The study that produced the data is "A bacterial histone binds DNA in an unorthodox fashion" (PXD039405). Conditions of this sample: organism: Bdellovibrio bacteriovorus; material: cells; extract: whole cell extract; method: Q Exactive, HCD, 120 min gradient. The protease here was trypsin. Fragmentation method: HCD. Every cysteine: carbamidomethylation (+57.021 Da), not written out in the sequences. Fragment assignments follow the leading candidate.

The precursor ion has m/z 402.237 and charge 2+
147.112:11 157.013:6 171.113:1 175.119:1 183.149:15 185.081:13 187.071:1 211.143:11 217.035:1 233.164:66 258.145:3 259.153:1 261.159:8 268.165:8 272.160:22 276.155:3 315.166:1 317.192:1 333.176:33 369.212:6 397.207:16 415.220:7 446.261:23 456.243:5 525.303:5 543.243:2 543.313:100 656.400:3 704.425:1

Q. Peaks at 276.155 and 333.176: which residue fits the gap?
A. The difference is 57.021, which corresponds to glycine (G), residue mass 57.021.

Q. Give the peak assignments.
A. 147.112 [y1 +K], 276.155 [y2 +E], 333.176 [y3 +G], 446.261 [y4 +L], 543.313 [y5 +P], 272.160 [y5^2], 656.400 [y6 +L], 261.159 [b2 +FL], 258.145 [y2-H2O], 315.166 [y3-H2O], 525.303 [y5-H2O], 233.164 [a2], 171.113 [int. LG], 183.149 [int. LP-CO], 187.071 [int. GE], 211.143 [int. LP], 268.165 [int. PLG], 397.207 [int. PLGE]

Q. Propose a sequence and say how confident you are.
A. FLPLGEK - confident